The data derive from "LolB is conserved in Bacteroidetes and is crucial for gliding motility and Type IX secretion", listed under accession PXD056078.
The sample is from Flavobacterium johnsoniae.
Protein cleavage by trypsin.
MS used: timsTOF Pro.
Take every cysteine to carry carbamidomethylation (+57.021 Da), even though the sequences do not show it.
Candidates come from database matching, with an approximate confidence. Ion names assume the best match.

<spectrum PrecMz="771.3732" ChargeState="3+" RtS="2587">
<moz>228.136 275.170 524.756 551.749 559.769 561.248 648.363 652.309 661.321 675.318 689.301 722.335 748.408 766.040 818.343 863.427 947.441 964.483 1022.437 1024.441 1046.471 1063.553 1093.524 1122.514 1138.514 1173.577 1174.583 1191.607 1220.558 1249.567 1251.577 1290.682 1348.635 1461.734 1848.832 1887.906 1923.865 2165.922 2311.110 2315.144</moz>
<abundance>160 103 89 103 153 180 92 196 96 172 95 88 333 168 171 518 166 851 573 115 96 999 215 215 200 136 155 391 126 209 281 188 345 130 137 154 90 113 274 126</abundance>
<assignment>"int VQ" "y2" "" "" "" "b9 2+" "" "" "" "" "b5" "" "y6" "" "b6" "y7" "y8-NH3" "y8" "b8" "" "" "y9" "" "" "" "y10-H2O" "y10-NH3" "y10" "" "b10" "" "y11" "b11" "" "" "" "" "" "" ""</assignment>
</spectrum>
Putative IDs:
#1 MKNEWEGFVQVTDTQMLQK (confidence 0.99)
Modifications: none; Molecular formula: C101H158N26O32S2; Precursor error: +0.0 ppm; Share of listed intensity explained: 62%; Organism: Flavobacterium johnsoniae; Neutral mass: 2311.098 Da; Termini: one end was not made by the enzyme; Order taken from the database: M1-W5, G7-F8, T14-L17, Q18-K19